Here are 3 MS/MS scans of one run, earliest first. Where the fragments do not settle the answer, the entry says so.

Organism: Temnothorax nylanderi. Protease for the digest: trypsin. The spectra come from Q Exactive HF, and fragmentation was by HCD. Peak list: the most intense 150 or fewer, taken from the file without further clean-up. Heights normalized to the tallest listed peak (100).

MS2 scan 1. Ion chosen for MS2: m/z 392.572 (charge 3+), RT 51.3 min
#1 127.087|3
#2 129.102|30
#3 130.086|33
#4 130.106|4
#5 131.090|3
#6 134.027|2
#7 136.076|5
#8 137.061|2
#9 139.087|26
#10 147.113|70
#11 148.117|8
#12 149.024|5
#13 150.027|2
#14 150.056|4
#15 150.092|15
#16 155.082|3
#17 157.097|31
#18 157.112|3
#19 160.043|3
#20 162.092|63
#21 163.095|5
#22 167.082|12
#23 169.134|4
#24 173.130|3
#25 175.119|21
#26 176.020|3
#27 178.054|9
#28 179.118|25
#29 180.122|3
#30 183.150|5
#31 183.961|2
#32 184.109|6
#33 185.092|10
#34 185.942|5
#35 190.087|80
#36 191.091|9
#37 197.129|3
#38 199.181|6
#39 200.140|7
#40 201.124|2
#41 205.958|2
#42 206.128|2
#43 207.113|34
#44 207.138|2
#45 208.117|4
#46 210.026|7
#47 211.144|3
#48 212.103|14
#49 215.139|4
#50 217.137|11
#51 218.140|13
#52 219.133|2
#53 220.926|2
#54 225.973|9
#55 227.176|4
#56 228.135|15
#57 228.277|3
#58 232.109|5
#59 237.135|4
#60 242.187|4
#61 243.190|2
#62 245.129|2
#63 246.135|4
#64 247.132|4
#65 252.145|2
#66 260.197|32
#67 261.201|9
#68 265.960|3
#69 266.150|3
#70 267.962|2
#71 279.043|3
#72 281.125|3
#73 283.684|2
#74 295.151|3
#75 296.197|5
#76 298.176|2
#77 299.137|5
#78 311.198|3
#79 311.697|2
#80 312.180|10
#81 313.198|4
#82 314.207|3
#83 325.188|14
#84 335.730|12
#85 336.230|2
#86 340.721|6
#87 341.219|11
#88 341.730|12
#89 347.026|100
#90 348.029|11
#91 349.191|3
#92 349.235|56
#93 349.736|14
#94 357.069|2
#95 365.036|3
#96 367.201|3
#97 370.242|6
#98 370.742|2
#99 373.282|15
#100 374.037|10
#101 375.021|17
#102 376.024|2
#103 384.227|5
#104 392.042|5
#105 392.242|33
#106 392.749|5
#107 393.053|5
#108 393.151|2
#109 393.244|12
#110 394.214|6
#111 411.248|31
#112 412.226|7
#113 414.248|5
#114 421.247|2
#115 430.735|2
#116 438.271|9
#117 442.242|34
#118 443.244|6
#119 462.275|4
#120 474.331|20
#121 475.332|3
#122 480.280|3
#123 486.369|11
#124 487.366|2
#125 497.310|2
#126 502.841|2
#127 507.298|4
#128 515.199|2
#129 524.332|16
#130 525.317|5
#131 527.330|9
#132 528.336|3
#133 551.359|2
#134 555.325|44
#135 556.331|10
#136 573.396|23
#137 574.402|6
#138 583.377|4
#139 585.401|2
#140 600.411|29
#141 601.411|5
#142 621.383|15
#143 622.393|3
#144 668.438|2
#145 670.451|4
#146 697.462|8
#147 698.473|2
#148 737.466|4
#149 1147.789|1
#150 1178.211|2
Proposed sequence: [Carbamidomethyl]-RVELPIVHR (about even) or RVE[Carbamidomethyl]LPIVHR (less likely)
Explained peaks, taking the likeliest candidate:
- 175.12: y_1
- 312.18: y_2
- 411.25: y_3
- 206.13: y_3++
- 524.33: y_4
- 621.38: y_5
- 311.20: y_5++
- 313.20: b_2
- 442.24: b_3
- 555.33: b_4
- 295.15: y_2-NH3
- 394.21: y_3-NH3
- 507.30: y_4-NH3
- 414.25: a_3
- 527.33: a_4
- 311.70: y_5++ iso1
- 443.24: b_3 iso1
- 528.34: a_4 iso1
- 556.33: b_4 iso1

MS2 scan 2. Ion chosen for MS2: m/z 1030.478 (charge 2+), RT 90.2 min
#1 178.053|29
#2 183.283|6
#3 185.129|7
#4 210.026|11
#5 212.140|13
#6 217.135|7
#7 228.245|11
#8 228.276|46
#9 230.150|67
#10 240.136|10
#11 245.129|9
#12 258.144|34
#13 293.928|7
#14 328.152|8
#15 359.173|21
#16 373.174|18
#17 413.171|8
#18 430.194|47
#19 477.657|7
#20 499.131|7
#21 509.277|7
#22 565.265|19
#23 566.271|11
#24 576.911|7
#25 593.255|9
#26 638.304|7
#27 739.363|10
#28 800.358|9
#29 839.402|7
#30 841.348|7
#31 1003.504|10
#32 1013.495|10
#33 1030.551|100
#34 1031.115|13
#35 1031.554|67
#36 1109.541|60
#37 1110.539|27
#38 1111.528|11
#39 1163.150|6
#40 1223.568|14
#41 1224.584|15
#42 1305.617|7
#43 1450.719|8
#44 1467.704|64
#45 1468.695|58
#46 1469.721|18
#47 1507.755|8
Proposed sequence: [Carbamidomethyl]-SLDGYPFNPC[Carbamidomethyl]LTEAQYK (more likely than not)
Explained peaks:
- 509.28: y_4
- 638.30: y_5
- 739.36: y_6
- 1109.54: y_9
- 1223.57: y_10
- 1467.70: y_12
- 258.14: b_2
- 373.17: b_3
- 430.19: b_4
- 593.26: b_5
- 240.14: b_2-H2O
- 230.15: a_2
- 565.27: a_5
- 217.14: PF-CO internal
- 245.13: PF internal
- 359.17: PFN internal
- 566.27: a_5 iso1
- 1110.54: y_9 iso1
- 1468.70: y_12 iso1

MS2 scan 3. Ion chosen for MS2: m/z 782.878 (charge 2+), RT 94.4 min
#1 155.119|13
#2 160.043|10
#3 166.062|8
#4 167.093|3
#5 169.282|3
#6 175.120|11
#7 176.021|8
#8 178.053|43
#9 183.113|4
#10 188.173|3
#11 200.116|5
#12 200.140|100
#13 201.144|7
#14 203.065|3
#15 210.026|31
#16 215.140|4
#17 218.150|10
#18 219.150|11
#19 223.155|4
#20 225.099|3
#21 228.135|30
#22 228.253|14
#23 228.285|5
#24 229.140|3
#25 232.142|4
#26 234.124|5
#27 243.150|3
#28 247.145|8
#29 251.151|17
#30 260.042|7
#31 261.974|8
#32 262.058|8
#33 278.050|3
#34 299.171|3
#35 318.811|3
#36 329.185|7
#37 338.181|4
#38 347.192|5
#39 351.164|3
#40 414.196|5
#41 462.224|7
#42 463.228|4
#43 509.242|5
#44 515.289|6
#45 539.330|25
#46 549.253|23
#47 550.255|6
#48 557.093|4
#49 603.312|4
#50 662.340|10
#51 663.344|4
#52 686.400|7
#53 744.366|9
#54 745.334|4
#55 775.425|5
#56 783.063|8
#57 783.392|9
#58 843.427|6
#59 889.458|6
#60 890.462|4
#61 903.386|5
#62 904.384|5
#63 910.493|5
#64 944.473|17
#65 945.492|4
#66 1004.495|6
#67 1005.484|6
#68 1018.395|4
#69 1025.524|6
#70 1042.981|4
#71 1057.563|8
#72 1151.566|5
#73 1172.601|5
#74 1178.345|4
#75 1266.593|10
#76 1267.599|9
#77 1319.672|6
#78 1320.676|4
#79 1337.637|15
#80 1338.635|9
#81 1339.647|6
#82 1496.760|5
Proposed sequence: [Carbamidomethyl]-GLADFDNLISDEAK (more likely than not)
Explained peaks:
- 218.15: y_2
- 347.19: y_3
- 462.22: y_4
- 549.25: y_5
- 662.34: y_6
- 775.43: y_7
- 889.46: y_8
- 1004.50: y_9
- 1151.57: y_10
- 1266.59: y_11
- 1337.64: y_12
- 228.14: b_2
- 299.17: b_3
- 414.20: b_4
- 329.19: y_3-H2O
- 200.14: a_2
- 201.14: a_2 iso1
- 229.14: b_2 iso1
- 463.23: y_4 iso1
- 550.26: y_5 iso1
- 663.34: y_6 iso1
- 890.46: y_8 iso1
- 1267.60: y_11 iso1
- 1338.64: y_12 iso1
- 1339.65: y_12 iso2